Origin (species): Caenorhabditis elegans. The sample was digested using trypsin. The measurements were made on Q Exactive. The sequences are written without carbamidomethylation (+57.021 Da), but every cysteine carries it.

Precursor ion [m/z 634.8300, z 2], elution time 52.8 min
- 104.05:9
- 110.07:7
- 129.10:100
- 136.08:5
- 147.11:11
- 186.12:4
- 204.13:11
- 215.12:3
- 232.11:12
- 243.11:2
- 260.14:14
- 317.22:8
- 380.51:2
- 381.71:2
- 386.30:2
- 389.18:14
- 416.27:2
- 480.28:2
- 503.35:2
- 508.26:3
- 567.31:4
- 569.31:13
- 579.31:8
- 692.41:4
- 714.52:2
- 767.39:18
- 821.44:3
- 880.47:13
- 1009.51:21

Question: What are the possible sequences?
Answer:
#1 MKEIAESYLGK (firm)

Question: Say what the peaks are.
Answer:
  147.11 y1+
  204.13 y2+
  317.22 y3+
  480.28 y4+
  567.31 y5+
  767.39 y7+
  880.47 y8+
  1009.51 y9+
  569.31 y10++
  260.14 b2+
  389.18 b3+
  129.10 y1-H2O+
  186.12 y2-H2O+
  243.11 b2-NH3+
  104.05 immonium M
  136.08 immonium Y